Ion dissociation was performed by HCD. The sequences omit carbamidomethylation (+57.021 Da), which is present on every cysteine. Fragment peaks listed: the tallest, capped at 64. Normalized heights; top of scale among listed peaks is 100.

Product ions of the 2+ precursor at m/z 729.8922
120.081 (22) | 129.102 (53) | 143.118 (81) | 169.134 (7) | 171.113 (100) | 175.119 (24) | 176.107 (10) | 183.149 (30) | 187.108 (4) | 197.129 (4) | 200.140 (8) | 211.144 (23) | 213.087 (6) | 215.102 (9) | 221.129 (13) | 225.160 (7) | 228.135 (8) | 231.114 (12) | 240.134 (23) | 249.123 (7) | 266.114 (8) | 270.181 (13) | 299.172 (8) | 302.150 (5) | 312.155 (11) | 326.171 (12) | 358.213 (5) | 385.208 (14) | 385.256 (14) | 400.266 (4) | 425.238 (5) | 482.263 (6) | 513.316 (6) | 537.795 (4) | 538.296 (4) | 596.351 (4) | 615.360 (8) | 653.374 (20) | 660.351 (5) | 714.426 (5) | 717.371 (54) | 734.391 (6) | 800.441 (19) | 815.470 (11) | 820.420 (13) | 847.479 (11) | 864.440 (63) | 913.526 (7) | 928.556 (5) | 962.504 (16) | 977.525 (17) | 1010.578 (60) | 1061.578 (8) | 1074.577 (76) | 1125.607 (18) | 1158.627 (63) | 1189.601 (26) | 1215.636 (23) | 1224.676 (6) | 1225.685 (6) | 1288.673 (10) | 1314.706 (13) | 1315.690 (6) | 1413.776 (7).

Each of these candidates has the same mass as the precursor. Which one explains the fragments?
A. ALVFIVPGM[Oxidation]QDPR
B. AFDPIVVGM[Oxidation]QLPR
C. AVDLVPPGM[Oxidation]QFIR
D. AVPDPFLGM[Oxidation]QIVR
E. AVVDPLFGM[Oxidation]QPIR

Option: E; peptide: AVVDPLFGM[Oxidation]QPIR.

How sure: confident, 99%
Fragment annotation: 171.113 b2 | 143.118 a2 | 1074.577 y9 | 864.440 y7 | 1010.578 y9-CH4SO | 717.371 y6 | 183.149 internal PL-CO | 1189.601 y10 | 175.119 y1 | 211.144 internal PL | 120.081 immonium F | 653.374 y6-CH4SO | 800.441 y7-CH4SO | 1125.607 y10-CH4SO | 977.525 y8 | 385.208 b4 | 385.256 y3 | 270.181 b3 | 326.171 internal DPL | 312.155 internal VDP | 1288.673 y11 | 215.102 internal VD | 913.526 y8-CH4SO | 482.263 b5 | 513.316 y4 | 213.087 internal DP | 1225.685 y11-CH4SO M+1 | 1224.676 y11-CH4SO | 425.238 internal VDPL | 358.213 internal PLF | 660.351 y5 | 596.351 y5-CH4SO | 187.108 internal VD-CO | 538.296 y9++ M+1 | 537.795 y9++